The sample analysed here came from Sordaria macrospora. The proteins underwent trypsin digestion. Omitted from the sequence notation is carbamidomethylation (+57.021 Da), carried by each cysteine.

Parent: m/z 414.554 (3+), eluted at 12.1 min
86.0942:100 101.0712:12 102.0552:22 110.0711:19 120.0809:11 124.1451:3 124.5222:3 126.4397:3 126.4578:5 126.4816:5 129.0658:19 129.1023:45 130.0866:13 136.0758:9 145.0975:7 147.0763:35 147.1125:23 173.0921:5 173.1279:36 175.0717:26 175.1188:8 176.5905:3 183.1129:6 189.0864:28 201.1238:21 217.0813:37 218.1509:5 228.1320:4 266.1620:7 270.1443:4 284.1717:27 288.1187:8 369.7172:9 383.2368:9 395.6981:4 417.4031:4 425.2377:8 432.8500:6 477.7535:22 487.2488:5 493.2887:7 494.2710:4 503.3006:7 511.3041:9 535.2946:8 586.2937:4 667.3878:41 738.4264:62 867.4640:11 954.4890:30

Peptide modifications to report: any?
No.

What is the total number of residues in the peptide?
Length: 12 residues.

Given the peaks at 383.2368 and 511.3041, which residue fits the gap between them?
Gap 128.0673: glutamine (Q), residue mass 128.0586.

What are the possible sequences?
#1 SSISEAGVQVHK (high)

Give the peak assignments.
147.1125 [y1] | 284.1717 [y2] | 383.2368 [y3] | 511.3041 [y4] | 667.3878 [y6] | 738.4264 [y7] | 369.7172 [y7^2+] | 867.4640 [y8] | 954.4890 [y9] | 477.7535 [y9^2+] | 175.0717 [b2] | 129.1023 [y1-18] | 130.0866 [y1-17] | 266.1620 [y2-18] | 493.2887 [y4-18] | 494.2710 [y4-17] | 425.2377 [y8-18^2+] | 270.1443 [b3-18] | 147.0763 [a2] | 129.0658 [AG internal] | 173.1279 [SI-28 internal] | 183.1129 [SI-18 internal] | 189.0864 [SE-28 internal] | 201.1238 [SI internal] | 217.0813 [SE internal] | 228.1320 [VQ internal] | 288.1187 [SEA internal] | 86.0942 [immonium L/I] | 101.0712 [immonium Q] | 102.0552 [immonium E] | 110.0711 [immonium H]

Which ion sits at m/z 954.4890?
The peak at m/z 954.4890 belongs to y9, i.e. the last 9 residues (SEAGVQVHK), charge 1+.